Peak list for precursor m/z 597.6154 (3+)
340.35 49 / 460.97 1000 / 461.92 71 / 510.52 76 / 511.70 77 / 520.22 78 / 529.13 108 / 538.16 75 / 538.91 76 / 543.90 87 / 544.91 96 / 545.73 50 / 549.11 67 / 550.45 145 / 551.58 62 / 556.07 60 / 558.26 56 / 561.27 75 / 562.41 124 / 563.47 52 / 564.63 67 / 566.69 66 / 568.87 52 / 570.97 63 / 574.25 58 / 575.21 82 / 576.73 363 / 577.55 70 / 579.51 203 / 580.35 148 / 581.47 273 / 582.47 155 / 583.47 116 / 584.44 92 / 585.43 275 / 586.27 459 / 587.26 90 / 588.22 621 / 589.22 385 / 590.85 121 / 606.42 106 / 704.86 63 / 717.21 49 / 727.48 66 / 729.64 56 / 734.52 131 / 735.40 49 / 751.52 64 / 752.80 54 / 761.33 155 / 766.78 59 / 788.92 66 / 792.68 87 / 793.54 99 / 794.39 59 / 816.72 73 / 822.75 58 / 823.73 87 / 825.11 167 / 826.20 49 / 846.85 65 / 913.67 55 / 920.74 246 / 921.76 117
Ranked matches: no peptide assigned
Observed mass: 1789.824 Da

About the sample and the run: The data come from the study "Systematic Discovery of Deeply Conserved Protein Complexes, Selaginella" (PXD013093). Source organism: Selaginella moellendorffii. Sample conditions: run type: fraction series; material: green tissue; extract: native protein extract, size exclusion chromatography; fraction: SEC fraction 26. The peptides result from digestion with trypsin. Tandem mass spectra were obtained on Orbitrap Fusion Lumos. Fragment tolerance: 0.5 m/z.